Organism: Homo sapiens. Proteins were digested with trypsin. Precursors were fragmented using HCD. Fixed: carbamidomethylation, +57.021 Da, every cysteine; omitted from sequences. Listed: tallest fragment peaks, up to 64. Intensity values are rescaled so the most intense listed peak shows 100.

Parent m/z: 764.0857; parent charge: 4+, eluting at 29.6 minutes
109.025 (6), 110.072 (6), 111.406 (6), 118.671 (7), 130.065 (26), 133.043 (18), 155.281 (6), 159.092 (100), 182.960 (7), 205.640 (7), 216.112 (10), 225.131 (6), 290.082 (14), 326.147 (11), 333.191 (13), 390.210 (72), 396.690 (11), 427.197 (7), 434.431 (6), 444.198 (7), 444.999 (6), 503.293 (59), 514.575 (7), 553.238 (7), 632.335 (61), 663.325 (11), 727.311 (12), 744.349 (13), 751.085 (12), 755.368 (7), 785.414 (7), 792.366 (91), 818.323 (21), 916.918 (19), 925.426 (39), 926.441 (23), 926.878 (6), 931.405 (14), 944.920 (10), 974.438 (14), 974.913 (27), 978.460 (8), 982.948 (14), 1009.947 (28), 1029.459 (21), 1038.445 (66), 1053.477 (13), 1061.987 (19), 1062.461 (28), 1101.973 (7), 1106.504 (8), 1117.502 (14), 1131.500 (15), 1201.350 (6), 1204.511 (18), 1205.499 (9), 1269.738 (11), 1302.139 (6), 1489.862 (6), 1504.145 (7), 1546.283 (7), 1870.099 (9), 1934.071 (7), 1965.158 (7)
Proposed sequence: STHTGSSCIGTDPNRNFDAGWCEIGASR
Estimated confidence: firm
Calculated mass: 3052.3152 Da | Intensity explained: 70% | Bonds covered: 15 of 27 | Protein: Carboxypeptidase B (CPB1, P15086) | Position in protein: 238-265 | Observed mass: 3052.314 Da | Residues whose order the peaks leave open: S1-H3, G5-C8, G10-T11, P13-F17, A26-R28
Matched peaks: 110.072 immonium H, 133.043 immonium C(cam), 159.092 immonium W, 290.082 internal CE, 326.147 b3, 333.191 y3, 390.210 y4, 396.690 y7++, 427.197 b4, 503.293 y5, 553.238 b6-H2O, 632.335 y6, 744.349 internal PNRNFD, 792.366 y7, 818.323 b8, 916.918 b17++, 925.426 y16++, 931.405 b9, 974.438 y17-NH3++, 978.460 y8, 982.948 y17++, 1009.947 b19++, 1029.459 b20-H2O++, 1038.445 b20++, 1053.477 y19-NH3++, 1061.987 y19++, 1106.504 y10, 1131.500 b21++, 1204.511 b12